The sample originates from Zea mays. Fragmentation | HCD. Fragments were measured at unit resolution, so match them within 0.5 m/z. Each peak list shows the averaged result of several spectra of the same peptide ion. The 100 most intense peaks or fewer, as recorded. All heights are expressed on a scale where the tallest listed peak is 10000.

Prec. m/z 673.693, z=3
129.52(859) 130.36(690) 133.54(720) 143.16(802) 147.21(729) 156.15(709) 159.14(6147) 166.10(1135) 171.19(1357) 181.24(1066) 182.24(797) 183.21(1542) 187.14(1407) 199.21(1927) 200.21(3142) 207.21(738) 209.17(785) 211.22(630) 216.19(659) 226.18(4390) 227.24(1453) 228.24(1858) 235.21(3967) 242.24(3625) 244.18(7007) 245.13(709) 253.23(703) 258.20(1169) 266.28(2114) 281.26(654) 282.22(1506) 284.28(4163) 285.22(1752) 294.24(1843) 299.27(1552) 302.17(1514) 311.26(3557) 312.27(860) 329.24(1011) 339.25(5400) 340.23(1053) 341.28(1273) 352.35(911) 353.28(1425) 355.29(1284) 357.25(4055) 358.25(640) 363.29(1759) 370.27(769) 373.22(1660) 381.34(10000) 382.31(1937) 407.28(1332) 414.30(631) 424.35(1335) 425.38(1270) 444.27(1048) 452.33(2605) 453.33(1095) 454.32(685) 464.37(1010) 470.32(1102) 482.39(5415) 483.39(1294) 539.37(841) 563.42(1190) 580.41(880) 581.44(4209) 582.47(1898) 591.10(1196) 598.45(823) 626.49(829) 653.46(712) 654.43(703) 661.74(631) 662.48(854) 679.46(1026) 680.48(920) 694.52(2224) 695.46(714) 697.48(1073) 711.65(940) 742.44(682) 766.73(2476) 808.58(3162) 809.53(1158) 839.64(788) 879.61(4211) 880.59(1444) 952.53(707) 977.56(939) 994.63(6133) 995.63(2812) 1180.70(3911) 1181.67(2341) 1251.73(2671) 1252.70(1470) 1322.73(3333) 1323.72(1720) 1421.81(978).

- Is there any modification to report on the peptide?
  No.

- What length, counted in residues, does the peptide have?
  Number of residues: 18.

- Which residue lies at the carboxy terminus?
  Lysine, written K.

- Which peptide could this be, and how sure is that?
  ENLLQVAAWDANLVTPHK
Match confidence: high

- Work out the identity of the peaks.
  147.21 -> y1; 159.14 -> Imm-W; 216.19 -> a2; 226.18 -> b2-H2O; 244.18 -> b2; 266.28 -> y2-H2O; 284.28 -> y2; 329.24 -> a3; 339.25 -> b3-H2O; 357.25 -> b3; 358.25 -> b3 isotope; 363.29 -> y3-H2O; 381.34 -> y3; 382.31 -> y3 isotope; 452.33 -> b4-H2O; 464.37 -> y4-H2O; 470.32 -> b4; 482.39 -> y4; 483.39 -> y4 isotope; 563.42 -> y5-H2O; 580.41 -> b5-H2O; 581.44 -> y5; 582.47 -> y5 isotope; 591.10 -> y10(2+); 598.45 -> b5; 626.49 -> y11(2+); 679.46 -> b6-H2O; 694.52 -> y6; 695.46 -> y6 isotope; 697.48 -> b6; 711.65 -> y13(2+); 808.58 -> y7; 809.53 -> y7 isotope; 839.64 -> b8; 879.61 -> y8; 880.59 -> y8 isotope; 977.56 -> y9-NH3; 994.63 -> y9; 995.63 -> y9 isotope; 1180.70 -> y10; 1181.67 -> y10 isotope; 1251.73 -> y11; 1252.70 -> y11 isotope; 1322.73 -> y12; 1323.72 -> y12 isotope; 1421.81 -> y13